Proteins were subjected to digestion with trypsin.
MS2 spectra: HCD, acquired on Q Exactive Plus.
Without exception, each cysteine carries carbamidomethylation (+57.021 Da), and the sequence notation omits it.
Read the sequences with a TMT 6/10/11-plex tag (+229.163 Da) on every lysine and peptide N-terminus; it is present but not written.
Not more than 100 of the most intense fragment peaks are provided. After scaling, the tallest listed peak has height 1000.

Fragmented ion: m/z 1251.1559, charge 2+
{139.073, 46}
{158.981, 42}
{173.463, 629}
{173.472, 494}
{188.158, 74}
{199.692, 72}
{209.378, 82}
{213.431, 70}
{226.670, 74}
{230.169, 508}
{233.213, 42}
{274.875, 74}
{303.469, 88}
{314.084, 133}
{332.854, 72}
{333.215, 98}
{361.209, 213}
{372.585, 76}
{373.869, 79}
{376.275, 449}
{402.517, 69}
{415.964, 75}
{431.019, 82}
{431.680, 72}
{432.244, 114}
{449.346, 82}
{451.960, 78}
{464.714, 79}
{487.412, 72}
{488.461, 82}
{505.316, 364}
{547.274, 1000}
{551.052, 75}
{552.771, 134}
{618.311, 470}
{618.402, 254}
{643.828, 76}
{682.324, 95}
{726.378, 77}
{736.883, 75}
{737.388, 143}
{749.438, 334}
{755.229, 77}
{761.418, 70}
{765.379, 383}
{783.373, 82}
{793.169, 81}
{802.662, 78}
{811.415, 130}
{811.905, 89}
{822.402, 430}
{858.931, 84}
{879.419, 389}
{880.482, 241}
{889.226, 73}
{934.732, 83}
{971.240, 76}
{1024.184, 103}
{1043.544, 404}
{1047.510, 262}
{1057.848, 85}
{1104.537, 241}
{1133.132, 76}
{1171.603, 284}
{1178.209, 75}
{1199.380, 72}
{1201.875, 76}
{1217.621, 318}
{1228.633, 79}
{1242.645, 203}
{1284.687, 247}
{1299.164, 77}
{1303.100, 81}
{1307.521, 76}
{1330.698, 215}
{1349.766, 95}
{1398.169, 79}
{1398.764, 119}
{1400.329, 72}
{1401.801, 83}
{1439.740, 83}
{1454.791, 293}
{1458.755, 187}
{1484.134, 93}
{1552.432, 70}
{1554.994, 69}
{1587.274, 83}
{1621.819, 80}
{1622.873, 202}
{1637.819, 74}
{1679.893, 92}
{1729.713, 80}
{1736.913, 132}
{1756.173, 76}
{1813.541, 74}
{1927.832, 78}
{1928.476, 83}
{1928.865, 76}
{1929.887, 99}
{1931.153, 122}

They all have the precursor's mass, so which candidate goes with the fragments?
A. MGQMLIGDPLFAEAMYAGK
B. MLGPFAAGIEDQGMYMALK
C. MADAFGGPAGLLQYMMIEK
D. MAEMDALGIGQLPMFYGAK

Candidate C, MADAFGGPAGLLQYMMIEK. In terms of matched b and y ions, the counts are 2 for A, 2 for B, 25 for C and 3 for D.

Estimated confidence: 0.99
Explained peaks: b_3 at 547.274, cleaved tag at 230.169, b_4 at 618.311, y_1 at 376.275, b_6 at 822.402, y_6 at 1043.544, b_7 at 879.419, b_5 at 765.379, y_2 at 505.316, y_4 at 749.438, b_11 at 1217.621, y_10 at 1454.791, y_7 at 1171.603, b_9 at 1047.510, y_3 at 618.402, y_8 at 1284.687, y_5 at 880.482, b_10 at 1104.537, b_12 at 1330.698, b_1 at 361.209, precursor-17^2+ at 1242.645, y_12 at 1622.873, b_13 at 1458.755, a_5 at 737.388, y_14 at 1736.913, b_2 at 432.244, a_1 at 333.215, y_13 at 1679.893, b_14 at 1621.819